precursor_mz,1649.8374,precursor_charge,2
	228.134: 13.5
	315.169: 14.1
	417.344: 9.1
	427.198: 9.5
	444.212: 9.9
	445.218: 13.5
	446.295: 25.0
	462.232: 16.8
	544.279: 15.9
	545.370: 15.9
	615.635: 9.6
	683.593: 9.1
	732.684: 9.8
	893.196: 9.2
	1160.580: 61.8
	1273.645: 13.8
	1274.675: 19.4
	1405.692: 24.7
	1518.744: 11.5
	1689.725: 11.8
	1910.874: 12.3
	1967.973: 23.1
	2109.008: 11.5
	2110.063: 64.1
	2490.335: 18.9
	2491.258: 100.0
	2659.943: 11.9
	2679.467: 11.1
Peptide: QVSFVFTPGNIAAGQYTLMLGAENDEVSVLK
Estimated confidence: 60%
Precursor neutral mass: 3297.660 Da
Labelled peaks:
	228.134: 13.5 b2
	315.169: 14.1 b3
	417.344: 9.1 unassigned
	427.198: 9.5 unassigned
	444.212: 9.9 unassigned
	445.218: 13.5 unassigned
	446.295: 25.0 y4
	462.232: 16.8 b4
	544.279: 15.9 b5-NH3
	545.370: 15.9 y5
	615.635: 9.6 unassigned
	683.593: 9.1 unassigned
	732.684: 9.8 unassigned
	893.196: 9.2 unassigned
	1160.580: 61.8 y11
	1273.645: 13.8 y12
	1274.675: 19.4 unassigned
	1405.692: 24.7 unassigned
	1518.744: 11.5 unassigned
	1689.725: 11.8 unassigned
	1910.874: 12.3 unassigned
	1967.973: 23.1 unassigned
	2109.008: 11.5 unassigned
	2110.063: 64.1 unassigned
	2490.335: 18.9 unassigned
	2491.258: 100.0 unassigned
	2659.943: 11.9 unassigned
	2679.467: 11.1 unassigned

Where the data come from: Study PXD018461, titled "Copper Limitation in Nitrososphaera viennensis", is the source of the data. The sample was obtained from Nitrososphaera viennensis EN76. Experimental condition: strain: EN76; material: cells; treatment: copper limitation (TETA chelator); time: 13 days; extract: TRIzol protein extract. Proteolytic enzyme: trypsin. The data come from Q Exactive Plus. Processing: isotope clusters collapsed and converted to charge 1; other peaks left as measured.